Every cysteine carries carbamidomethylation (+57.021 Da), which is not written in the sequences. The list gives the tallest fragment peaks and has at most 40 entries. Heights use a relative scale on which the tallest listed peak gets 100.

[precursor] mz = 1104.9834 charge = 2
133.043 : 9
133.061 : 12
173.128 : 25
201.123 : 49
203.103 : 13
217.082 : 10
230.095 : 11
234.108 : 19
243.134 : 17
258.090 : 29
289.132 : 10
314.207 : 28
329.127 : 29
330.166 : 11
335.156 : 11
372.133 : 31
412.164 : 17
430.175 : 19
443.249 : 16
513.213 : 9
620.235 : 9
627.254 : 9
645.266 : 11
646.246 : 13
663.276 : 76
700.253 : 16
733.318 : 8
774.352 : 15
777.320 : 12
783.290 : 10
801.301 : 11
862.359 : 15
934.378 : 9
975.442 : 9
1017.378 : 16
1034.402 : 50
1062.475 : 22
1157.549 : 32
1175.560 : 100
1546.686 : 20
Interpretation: SLLESEDCKLPCNPCATTN [high]
Molecular formula: C88H145N25O35S3; Calculated mass: 2207.9497 Da; Intensity explained: 88%; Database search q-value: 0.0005; From protein: Keratin, type I cuticular Ha4 (KRT34, O76011); Protein positions: 358-376; Taxon: Homo sapiens; Specificity: one end was not made by the enzyme
Annotated peaks: C(cam) immonium at 133.043 | y(1) at 133.061 | a(2) at 173.128 | b(2) at 201.123 | int TT at 203.103 | y(2)-NH3 at 217.082 | int PC-CO at 230.095 | y(2) at 234.108 | int LE at 243.134 | int PC at 258.090 | int CK at 289.132 | b(3) at 314.207 | int PCA at 329.127 | int LES at 330.166 | y(3) at 335.156 | int PCN at 372.133 | int PCAT at 430.175 | b(4) at 443.249 | y(6)-H2O at 645.266 | y(6)-NH3 at 646.246 | y(6) at 663.276 | int PCNPCA at 700.253 | b(7) at 774.352 | y(7) at 777.320 | b(8) at 934.378 | y(9)-NH3 at 1017.378 | y(9) at 1034.402 | b(9) at 1062.475 | b(10)-H2O at 1157.549 | b(10) at 1175.560 | b(13) at 1546.686

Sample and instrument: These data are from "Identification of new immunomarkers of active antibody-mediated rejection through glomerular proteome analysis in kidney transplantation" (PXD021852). Sample source (organism): Homo sapiens. Recorded for this sample: material: laser-microdissected glomeruli from FFPE kidney allograft biopsy. The peptides come from proteins digested with trypsin. Acquisition instrument: Orbitrap Fusion Lumos.